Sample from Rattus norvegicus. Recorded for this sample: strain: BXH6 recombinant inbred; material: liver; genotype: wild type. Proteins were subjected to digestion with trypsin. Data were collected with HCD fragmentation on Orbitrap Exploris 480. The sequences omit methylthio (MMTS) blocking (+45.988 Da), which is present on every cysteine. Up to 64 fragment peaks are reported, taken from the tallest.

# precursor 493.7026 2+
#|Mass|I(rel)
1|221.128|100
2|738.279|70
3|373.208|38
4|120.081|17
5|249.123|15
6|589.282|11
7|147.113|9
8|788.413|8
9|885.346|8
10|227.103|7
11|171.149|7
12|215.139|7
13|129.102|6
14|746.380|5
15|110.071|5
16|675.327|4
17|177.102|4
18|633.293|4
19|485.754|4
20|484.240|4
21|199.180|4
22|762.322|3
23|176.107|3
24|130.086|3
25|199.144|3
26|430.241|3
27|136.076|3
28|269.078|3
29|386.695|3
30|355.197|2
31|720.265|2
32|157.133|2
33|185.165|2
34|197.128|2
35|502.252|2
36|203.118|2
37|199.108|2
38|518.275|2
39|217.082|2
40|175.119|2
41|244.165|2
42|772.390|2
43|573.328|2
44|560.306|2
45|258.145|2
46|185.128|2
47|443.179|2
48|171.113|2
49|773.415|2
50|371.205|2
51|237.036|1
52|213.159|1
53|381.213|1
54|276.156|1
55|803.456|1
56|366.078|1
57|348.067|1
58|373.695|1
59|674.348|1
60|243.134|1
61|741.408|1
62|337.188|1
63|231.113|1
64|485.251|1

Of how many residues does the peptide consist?
Residue count: 8.

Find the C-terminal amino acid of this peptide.
That is lysine (K).

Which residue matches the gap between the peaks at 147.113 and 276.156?
A residue mass of 129.043, that of glutamate (E), matches the observed gap of 129.043.

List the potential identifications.
TFCSEPEK, 99%

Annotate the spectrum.
imm F = 120.081, y1-H2O+ = 129.102, y1-NH3+ = 130.086, y1+ = 147.113, int. EP-CO = 199.108, int. SE = 217.082, a2+ = 221.128, int. EP = 227.103, b2-H2O+ = 231.113, int. CS = 237.036, b2+ = 249.123, y2-H2O+ = 258.145, y2+ = 276.156, int. CSE-H2O = 348.067, y3-H2O+ = 355.197, int. CSE = 366.078, y3+ = 373.208, y7++ = 443.179, y4-H2O+ = 484.240, y4+ = 502.252, y5+ = 589.282, y6-H2O+ = 720.265, y6+ = 738.279, y7+ = 885.346

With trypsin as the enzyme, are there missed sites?
No missed cleavages.

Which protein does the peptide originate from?
Ceruloplasmin (Cp, P13635), residues 237 to 244.